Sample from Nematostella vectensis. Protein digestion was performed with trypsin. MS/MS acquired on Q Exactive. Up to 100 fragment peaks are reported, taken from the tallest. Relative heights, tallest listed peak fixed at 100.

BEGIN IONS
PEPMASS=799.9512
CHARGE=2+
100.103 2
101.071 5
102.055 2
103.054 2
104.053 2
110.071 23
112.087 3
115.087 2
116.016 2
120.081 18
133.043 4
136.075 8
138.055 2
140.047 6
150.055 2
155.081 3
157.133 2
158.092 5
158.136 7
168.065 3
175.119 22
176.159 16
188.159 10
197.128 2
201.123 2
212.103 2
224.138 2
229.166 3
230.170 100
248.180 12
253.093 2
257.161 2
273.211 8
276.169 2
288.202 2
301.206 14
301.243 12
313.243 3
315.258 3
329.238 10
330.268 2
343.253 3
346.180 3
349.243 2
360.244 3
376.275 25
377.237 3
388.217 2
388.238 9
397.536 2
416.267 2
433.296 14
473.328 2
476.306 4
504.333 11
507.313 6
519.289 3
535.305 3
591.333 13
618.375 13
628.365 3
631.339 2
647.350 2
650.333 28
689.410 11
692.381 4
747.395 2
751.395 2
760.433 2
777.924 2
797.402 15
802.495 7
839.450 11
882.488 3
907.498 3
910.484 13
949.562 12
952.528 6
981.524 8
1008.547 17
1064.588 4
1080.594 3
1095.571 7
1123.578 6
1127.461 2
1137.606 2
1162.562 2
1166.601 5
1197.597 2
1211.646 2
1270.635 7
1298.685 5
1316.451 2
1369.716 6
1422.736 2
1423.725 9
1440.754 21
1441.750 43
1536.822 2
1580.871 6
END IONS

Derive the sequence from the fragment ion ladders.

Taking the precursor at m/z 799.9512 with its charge of 2+, we get a neutral mass of 1597.888 Da.

y series read C-terminus first; origin at water plus a proton (19.018):
y1 376.275: +357.257 = K(+229.16)
y2 433.296: +57.021 = G
y3 504.333: +71.037 = A
y4 618.375: +114.042 = N
y5 689.410: +71.035 = A
y6 802.495: +113.085 = L/I
y7 949.562: +147.067 = F
y8 1064.588: +115.026 = D
y10 1298.685: +234.097 = tentatively A + Y, or F + S, or H + P, order unknown
From the final y ion to the whole peptide (MH+): 300.21 = A with the terminal +229.16

b ladder, starting at 1.007 for a proton, read from the N-terminus:
b1 301.206: +300.199 = A with the terminal +229.16
b2 388.238: +87.032 = S
b3 535.305: +147.067 = F
b4 650.333: +115.028 = D
b5 797.402: +147.069 = F
b6 910.484: +113.082 = L/I
b7 981.524: +71.040 = A
b8 1095.571: +114.047 = N
b9 1166.601: +71.030 = A
Beyond the last b ion, up to the whole peptide (MH+, less water): 414.28 = tentatively G + K(+229.16), order unknown

With a calculated mass of 1597.887 Da, [TMT6plex]-ASFDFLANAGK[TMT6plex] is the matched peptide. The masses do not tell L from I, so that choice is not read from the ladders.

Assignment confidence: 99%
Fragment assignments: 120.081 imm F | 230.170 tag ion | 273.211 a1 | 301.206 b1 | 360.244 a2 | 376.275 y1 | 388.238 b2 | 416.267 y2-NH3 | 433.296 y2 | 504.333 y3 | 507.313 a3 | 535.305 b3 | 618.375 y4 | 650.333 b4 | 689.410 y5 | 797.402 b5 | 802.495 y6 | 882.488 a6 | 910.484 b6 | 949.562 y7 | 981.524 b7 | 1064.588 y8 | 1095.571 b8 | 1166.601 b9 | 1298.685 y10